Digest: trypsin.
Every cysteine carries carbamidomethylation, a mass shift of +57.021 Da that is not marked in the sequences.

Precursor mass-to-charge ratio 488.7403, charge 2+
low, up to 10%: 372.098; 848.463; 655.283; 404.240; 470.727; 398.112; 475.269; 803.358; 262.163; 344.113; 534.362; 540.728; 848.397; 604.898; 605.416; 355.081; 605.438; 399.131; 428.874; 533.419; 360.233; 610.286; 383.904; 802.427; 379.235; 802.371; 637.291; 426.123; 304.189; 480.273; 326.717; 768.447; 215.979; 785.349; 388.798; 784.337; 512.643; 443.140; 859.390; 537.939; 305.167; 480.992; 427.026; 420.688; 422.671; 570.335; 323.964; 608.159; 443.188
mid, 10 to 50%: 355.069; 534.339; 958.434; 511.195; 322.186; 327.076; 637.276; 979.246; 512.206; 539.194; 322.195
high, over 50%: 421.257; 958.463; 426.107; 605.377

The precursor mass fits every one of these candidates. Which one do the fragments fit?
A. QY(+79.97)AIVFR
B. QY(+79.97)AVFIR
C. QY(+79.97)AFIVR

A

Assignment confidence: near certain
Fragment assignments: y(2)-NH3 at 305.167, y(2) at 322.186, b(2)-NH3 at 355.069, b(2) at 372.098, y(3) at 421.257, b(3)-NH3 at 426.107, b(3) at 443.140, y(4) at 534.339, b(4)-NH3 at 539.194, y(5) at 605.377, b(5)-H2O at 637.276, b(5) at 655.283, b(6)-H2O at 784.337, y(6) at 848.397